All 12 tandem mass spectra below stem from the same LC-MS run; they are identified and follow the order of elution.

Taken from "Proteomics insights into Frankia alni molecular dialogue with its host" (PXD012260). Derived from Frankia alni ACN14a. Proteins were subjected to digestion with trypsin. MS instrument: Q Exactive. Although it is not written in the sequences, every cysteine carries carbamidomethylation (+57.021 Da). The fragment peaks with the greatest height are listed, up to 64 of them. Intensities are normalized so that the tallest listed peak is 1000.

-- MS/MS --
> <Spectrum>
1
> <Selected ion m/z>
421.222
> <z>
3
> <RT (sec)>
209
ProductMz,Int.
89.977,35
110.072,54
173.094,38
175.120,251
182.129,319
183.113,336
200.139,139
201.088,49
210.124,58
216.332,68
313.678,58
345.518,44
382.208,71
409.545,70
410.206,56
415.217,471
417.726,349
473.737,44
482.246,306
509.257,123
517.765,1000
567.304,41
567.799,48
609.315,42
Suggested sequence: QVAEAHASHRR
ID confidence: very high, 99%
Labelled peaks:
ion	m/z
y1	175.120
y5(2+)	313.678
y6(2+)	382.208
y7(2+)	417.726
y8(2+)	482.246
y9(2+)	517.765
y10(2+)	567.304
y8-17(2+)	473.737
y9-17(2+)	509.257
b2-18	210.124
b4-18	410.206
a2	200.139
prec-18(3+)	415.217
int(AE-28)	173.094
int(AE)	201.088
imm(H)	110.072

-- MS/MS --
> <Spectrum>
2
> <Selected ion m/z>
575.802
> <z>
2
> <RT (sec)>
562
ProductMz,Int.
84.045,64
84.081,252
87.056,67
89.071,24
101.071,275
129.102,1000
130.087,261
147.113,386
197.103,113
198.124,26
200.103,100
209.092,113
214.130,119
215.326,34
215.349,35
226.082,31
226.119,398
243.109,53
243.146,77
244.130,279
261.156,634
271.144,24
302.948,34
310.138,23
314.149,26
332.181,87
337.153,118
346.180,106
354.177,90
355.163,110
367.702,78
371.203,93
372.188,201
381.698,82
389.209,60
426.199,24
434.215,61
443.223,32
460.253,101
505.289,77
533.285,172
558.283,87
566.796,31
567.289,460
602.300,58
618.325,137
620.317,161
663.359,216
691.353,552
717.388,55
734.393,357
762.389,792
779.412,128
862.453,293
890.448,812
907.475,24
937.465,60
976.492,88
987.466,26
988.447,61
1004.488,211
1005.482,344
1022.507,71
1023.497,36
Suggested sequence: GRGYVSAAQNK
ID confidence: very high, 99%
Labelled peaks:
ion	m/z
y1	147.113
y2	261.156
y3	389.209
y4	460.253
y6	618.325
y7	717.388
y9	937.465
b2	214.130
b4	434.215
b5	533.285
b6	620.317
b7	691.353
b7(2+)	346.180
b8	762.389
b8(2+)	381.698
b9	890.448
b10	1004.488
y1-18	129.102
y1-17	130.087
y2-18	243.146
y2-17	244.130
y3-18	371.203
y3-17	372.188
y4-17	443.223
y8-18	862.453
b2-17	197.103
b6-18	602.300
b10-17	987.466
a5	505.289
a7	663.359
a8	734.393
a10	976.492
prec-18(2+)	566.796
prec-17(2+)	567.289
int(AQ)	200.103
int(QN)	243.109
imm(Q-17)	84.045
imm(K-17)	84.081
imm(N)	87.056
imm(Q)	101.071

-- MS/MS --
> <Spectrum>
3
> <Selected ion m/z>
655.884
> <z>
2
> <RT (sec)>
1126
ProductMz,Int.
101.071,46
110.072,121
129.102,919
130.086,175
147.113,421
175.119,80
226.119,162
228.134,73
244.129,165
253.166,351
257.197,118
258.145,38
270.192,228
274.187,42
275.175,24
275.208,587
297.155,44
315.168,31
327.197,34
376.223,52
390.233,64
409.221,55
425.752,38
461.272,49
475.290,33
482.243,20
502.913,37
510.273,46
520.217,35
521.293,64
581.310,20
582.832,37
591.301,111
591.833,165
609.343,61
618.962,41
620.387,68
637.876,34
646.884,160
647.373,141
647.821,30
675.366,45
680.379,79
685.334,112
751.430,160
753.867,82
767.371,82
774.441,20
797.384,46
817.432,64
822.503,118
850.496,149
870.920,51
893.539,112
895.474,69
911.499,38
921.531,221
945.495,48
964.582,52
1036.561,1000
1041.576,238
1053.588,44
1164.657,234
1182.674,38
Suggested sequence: LRPGPVMVADKK
ID confidence: very high, 99%
Labelled peaks:
ion	m/z
y1	147.113
y2	275.208
y3	390.233
y4	461.272
y10	1041.576
y10(2+)	521.293
b2	270.192
b6	620.387
b7	751.430
b8	850.496
b8(2+)	425.752
b9	921.531
b10	1036.561
b11	1164.657
b11(2+)	582.832
y1-18	129.102
y1-17	130.086
y2-18	257.197
b2-17	253.166
b10-17(2+)	510.273
a8	822.503
a9	893.539
prec-18(2+)	646.884
prec-17(2+)	647.373
int(DK)	244.129
int(ADK)	315.168
int(PGPVM)	482.243
int(PGPVMV)	581.310

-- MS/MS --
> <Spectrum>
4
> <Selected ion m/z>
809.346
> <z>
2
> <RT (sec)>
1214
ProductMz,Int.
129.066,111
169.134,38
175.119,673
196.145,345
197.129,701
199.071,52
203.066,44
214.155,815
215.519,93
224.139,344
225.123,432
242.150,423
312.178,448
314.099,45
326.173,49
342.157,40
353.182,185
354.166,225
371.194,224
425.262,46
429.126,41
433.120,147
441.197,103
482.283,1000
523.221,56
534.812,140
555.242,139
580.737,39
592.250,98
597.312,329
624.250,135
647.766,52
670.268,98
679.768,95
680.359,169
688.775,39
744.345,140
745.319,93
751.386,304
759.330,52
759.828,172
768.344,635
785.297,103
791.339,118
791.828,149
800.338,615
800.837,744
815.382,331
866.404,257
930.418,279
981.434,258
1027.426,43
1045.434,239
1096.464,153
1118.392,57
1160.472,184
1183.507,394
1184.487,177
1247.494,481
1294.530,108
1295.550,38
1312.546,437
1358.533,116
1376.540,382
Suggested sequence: QLESDDDAM(+15.99)DGLHR
ID confidence: very high, 99%
Labelled peaks:
ion	m/z
y1	175.119
y2	312.178
y3	425.262
y4	482.283
y5	597.312
y6	744.345
y7	815.382
y8	930.418
y9	1045.434
y9(2+)	523.221
y10	1160.472
y10(2+)	580.737
y11	1247.494
y11(2+)	624.250
y12	1376.540
y12(2+)	688.775
y13(2+)	745.319
b2	242.150
b3	371.194
y7-64	751.386
y9-64	981.434
y9-18	1027.426
y10-64	1096.464
y11-64(2+)	592.250
y12-64	1312.546
y12-18	1358.533
y12-18(2+)	679.768
b2-18	224.139
b2-17	225.123
b3-18	353.182
b3-17	354.166
b4-17	441.197
b5-18	555.242
b6-18	670.268
b7-18	785.297
b10-18	1118.392
a2	214.155
prec-18(2+)	800.338
prec-17(2+)	800.837
int(SD)	203.066
int(SDDD)	433.120

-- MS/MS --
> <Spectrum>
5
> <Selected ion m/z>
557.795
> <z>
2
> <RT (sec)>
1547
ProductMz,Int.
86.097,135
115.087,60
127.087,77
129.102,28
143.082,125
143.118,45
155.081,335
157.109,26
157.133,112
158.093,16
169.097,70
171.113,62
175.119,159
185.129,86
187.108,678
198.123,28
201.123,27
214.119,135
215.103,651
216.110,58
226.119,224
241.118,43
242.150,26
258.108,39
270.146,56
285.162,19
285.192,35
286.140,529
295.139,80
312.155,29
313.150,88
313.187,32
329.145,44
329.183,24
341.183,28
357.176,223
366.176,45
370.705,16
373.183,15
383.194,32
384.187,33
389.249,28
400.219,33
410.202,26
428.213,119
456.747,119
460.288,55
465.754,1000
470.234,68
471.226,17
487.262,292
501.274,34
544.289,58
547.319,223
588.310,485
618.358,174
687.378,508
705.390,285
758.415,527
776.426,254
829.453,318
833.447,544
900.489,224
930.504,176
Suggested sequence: DVAAAVTPNTR
ID confidence: very high, 99%
Labelled peaks:
ion	m/z
y1	175.119
y4	487.262
y5	588.310
y6	687.378
y7	758.415
y8	829.453
y9	900.489
b2	215.103
b3	286.140
b4	357.176
b5	428.213
y1-18	157.109
y1-17	158.093
y3-17	373.183
y4-17	470.234
y7-18(2+)	370.705
b5-18	410.202
a2	187.108
a4	329.183
a5	400.219
int(AA-28)	115.087
int(AA)	143.082
int(VA-28)	143.118
int(VA)	171.113
int(VT)	201.123
int(AAA)	214.119
int(VAA)	242.150
int(TPN-18)	295.139
int(TPN)	313.150
int(VAAA)	313.187
Probable co-eluting peptide: LAPGASASATLR (2+, m/z 557.81): b2 185.129, y3 389.249, y4 460.288, y5 547.319, y6 618.358, y7 705.390, y8 776.426, y9 833.447, y10 930.504

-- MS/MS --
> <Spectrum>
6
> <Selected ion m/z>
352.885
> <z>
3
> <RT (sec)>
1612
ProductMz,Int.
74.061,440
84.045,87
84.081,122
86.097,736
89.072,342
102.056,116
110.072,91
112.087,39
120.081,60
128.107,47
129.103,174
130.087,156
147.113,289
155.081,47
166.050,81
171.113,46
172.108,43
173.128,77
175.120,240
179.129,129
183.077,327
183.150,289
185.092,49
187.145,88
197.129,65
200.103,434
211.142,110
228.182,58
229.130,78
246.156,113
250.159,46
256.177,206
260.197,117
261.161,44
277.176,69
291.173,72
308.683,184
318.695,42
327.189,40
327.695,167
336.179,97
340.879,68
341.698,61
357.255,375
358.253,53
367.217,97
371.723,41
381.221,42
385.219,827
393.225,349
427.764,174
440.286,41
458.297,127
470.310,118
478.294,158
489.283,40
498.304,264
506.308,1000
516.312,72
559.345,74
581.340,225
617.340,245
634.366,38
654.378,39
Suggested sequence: RVELTTPIK
ID confidence: very high, 99%
Labelled peaks:
ion	m/z
y1	147.113
y1(2+)	74.061
y2	260.197
y3(2+)	179.129
y4	458.297
y5	559.345
b2	256.177
b3	385.219
b4	498.304
y1-18	129.103
y1-17	130.087
y4-18	440.286
b5-18	581.340
b5-18(2+)	291.173
b6-18(2+)	341.698
a2	228.182
a4	470.310
imm(E-18)	84.045
imm(K-17)	84.081
imm(L/I)	86.097
imm(E)	102.056
imm(R-17)	112.087

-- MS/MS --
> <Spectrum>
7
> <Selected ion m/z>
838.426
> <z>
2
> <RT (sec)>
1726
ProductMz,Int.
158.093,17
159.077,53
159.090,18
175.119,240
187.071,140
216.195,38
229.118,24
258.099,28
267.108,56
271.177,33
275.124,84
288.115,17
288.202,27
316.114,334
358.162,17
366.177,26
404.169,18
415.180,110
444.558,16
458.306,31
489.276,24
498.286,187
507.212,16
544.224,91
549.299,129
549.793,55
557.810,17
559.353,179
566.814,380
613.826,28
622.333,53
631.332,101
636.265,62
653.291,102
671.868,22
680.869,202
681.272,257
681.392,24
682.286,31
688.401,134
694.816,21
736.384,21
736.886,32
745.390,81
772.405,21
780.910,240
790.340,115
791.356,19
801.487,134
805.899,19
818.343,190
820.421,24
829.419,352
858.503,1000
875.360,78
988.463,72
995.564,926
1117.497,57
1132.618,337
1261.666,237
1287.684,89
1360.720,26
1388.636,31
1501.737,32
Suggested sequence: DAEVEHHGIETGIIR
ID confidence: very high, 99%
Labelled peaks:
ion	m/z
y1	175.119
y2	288.202
y4	458.306
y5	559.353
y6	688.401
y7	801.487
y8	858.503
y9	995.564
y9(2+)	498.286
y10	1132.618
y10(2+)	566.814
y11	1261.666
y11(2+)	631.332
y12	1360.720
y12(2+)	680.869
y13(2+)	745.390
y14(2+)	780.910
b2	187.071
b3	316.114
b4	415.180
b5	544.224
b6	681.272
b7	818.343
b8	875.360
b9	988.463
b10	1117.497
b13	1388.636
b13(2+)	694.816
b14	1501.737
y1-17	158.093
y2-17	271.177
y9-18(2+)	489.276
y10-18(2+)	557.810
y11-18(2+)	622.333
y12-18(2+)	671.868
y13-18(2+)	736.384
y13-17(2+)	736.886
y14-17(2+)	772.405
a2	159.077
a3	288.115
a6	653.291
prec-18(2+)	829.419
int(EV)	229.118
int(EH)	267.108
int(HH)	275.124
int(EVE)	358.162
int(VEH)	366.177
int(EHH)	404.169

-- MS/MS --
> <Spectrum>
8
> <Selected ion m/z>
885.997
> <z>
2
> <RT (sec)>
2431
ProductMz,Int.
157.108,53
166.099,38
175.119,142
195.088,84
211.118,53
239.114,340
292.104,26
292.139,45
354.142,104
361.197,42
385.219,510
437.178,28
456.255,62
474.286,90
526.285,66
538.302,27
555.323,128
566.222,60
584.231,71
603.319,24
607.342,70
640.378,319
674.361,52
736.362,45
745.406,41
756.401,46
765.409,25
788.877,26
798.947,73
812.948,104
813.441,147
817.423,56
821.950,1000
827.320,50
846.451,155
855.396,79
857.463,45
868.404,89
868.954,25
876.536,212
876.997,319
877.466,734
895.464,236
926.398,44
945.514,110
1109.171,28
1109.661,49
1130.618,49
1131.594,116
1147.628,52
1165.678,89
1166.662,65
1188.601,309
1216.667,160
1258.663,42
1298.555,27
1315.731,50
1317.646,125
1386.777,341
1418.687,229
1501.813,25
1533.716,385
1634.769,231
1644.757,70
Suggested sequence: RLDAVPGADRLPYSLK
ID confidence: very high, 99%
Labelled peaks:
ion	m/z
y5	607.342
y7	876.536
y11	1216.667
y12	1315.731
y13	1386.777
y14	1501.813
b3	385.219
b4	456.255
b5	555.323
b9	895.464
b10(2+)	526.285
b14(2+)	756.401
b15(2+)	812.948
y15-18(2+)	798.947
b5-17	538.302
b11-17	1147.628
prec-18(2+)	876.997
Probable co-eluting peptide: HTDTEGGEVTAAELWR (2+, m/z 886.42): y1 175.119, b2 239.114, b3 354.142, y2 361.197, b5 584.231, y5 674.361, b8 827.320, y7 846.451, y8 945.514, y11 1188.601, b13 1298.555, y12 1317.646, y13 1418.687, y14 1533.716, y15 1634.769

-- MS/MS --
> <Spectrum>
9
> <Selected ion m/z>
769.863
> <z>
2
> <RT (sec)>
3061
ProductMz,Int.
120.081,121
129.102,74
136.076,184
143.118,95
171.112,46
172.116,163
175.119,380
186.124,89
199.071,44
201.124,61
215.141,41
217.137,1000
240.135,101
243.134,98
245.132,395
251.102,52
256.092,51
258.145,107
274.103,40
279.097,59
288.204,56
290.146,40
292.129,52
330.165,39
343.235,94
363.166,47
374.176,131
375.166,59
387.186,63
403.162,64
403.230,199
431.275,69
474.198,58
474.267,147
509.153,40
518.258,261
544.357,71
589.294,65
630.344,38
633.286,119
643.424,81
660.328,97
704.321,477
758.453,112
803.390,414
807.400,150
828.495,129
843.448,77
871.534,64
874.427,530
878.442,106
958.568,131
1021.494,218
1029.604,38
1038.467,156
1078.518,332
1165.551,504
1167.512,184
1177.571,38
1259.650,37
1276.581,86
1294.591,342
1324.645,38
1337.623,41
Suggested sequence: MLESGFAVADDIDR
ID confidence: very high, 99%
Labelled peaks:
ion	m/z
y1	175.119
y2	290.146
y3	403.230
y4	518.258
y5	633.286
y6	704.321
y7	803.390
y8	874.427
y9	1021.494
y10	1078.518
y11	1165.551
y12	1294.591
b2	245.132
b3	374.176
y12-18	1276.581
a2	217.137
int(AV-28)	143.118
int(AV)	171.112
int(LE-28)	215.141
int(LE)	243.134
int(ESG-18)	256.092
int(ESG)	274.103
int(SGF)	292.129
int(LES)	330.165
int(SGFA)	363.166
int(LESG)	387.186
imm(F)	120.081

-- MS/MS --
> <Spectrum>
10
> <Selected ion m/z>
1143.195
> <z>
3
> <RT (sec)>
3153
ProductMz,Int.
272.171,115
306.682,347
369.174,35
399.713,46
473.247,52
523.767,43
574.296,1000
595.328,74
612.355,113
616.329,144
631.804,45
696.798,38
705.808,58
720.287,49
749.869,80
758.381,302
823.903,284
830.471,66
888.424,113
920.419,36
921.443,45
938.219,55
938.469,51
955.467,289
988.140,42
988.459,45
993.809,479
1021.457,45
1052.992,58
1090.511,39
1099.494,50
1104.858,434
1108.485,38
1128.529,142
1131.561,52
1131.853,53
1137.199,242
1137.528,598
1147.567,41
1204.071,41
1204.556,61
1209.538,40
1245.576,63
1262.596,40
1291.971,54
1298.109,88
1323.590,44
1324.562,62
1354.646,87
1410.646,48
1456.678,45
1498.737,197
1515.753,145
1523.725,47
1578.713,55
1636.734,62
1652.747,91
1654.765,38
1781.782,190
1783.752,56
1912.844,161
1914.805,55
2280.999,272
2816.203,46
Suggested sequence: DAFDDRLSTSTNSLEEMPGVDTTFGEPSRPR
ID confidence: very high, 99%
Labelled peaks:
ion	m/z
y2	272.171
y5	612.355
y5(2+)	306.682
y7(2+)	399.713
y8(2+)	473.247
y9(2+)	523.767
y10	1147.567
y10(2+)	574.296
y11	1262.596
y11(2+)	631.804
y14	1515.753
y14(2+)	758.381
y15(2+)	823.903
y16(2+)	888.424
y19(2+)	1052.992
y22(2+)	1204.071
y24(2+)	1298.109
y25(2+)	1354.646
y30(3+)	1104.858
b6	720.287
b8	920.419
b9	1021.457
b10	1108.485
b11	1209.538
b12	1323.590
b13(2+)	705.808
b14	1523.725
b15	1652.747
b16	1781.782
b17	1912.844
b21	2280.999
b26	2816.203
b29(2+)	1578.713
y5-17	595.328
y11-17	1245.576
y14-17	1498.737
y14-17(2+)	749.869
b13-18(2+)	696.798
prec-18(3+)	1137.199
prec-17(3+)	1137.528
int(PGVD)	369.174

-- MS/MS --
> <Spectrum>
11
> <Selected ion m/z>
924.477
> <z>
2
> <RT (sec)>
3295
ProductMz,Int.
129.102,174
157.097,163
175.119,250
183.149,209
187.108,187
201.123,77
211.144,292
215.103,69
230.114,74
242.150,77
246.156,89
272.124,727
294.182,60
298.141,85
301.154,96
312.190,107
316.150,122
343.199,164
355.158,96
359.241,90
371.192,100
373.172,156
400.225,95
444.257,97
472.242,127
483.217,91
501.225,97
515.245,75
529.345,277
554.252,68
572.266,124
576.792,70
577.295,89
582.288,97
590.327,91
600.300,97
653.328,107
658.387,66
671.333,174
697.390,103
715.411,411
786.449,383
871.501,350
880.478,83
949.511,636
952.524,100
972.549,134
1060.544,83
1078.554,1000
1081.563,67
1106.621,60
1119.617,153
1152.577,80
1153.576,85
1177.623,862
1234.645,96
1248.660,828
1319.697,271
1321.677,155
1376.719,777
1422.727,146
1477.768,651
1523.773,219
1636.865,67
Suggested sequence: GVDVTGAAVEYAGEGLLAR
ID confidence: very high, 99%
Labelled peaks:
ion	m/z
y1	175.119
y2	246.156
y3	359.241
y5	529.345
y6	658.387
y7	715.411
y8	786.449
y9	949.511
y10	1078.554
y11	1177.623
y12	1248.660
y13	1319.697
y14	1376.719
y15	1477.768
b2	157.097
b3	272.124
b4	371.192
b5	472.242
b7	600.300
b8	671.333
y10-18	1060.544
b7-18	582.288
b8-18	653.328
a2	129.102
a4	343.199
int(VD-28)	187.108
int(VT)	201.123
int(VD)	215.103
int(TGA)	230.114
int(AAV)	242.150
int(DVT-18)	298.141
int(TGAA)	301.154
int(DVT)	316.150
int(DVTG)	373.172

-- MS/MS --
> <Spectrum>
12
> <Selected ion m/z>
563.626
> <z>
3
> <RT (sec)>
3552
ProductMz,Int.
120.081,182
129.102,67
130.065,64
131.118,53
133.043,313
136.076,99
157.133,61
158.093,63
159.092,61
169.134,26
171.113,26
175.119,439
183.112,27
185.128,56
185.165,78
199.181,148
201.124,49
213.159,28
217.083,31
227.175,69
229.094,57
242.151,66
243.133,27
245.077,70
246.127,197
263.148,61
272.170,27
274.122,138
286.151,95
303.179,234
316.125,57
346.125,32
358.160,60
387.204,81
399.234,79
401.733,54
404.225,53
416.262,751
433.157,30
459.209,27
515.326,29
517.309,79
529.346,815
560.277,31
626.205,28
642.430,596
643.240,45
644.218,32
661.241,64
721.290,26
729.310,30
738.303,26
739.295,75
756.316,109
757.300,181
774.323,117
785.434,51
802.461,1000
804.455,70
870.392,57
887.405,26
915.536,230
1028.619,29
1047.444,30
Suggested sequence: GGNSTDELICLILQR
ID confidence: very high, 99%
Labelled peaks:
ion	m/z
y1	175.119
y2	303.179
y3	416.262
y4	529.346
y5	642.430
y6	802.461
y6(2+)	401.733
y7	915.536
y8	1028.619
b3	229.094
b4	316.125
b7	661.241
b8	774.323
b9	887.405
b10	1047.444
y1-17	158.093
y2-17	286.151
y3-17	399.234
y6-17	785.434
b7-18	643.240
b7-17	644.218
b8-18	756.316
b8-17	757.300
b9-17	870.392
int(LI-28)	199.181
int(TD)	217.083
int(LI)	227.175
int(LQ)	242.151
int(EL)	243.133
int(DE)	245.077
int(IC-28)	246.127
int(IC)	274.122
int(TDE)	346.125
int(DEL)	358.160
int(LIC)	387.204
int(STDE)	433.157
int(TDEL)	459.209
imm(C(cam))	133.043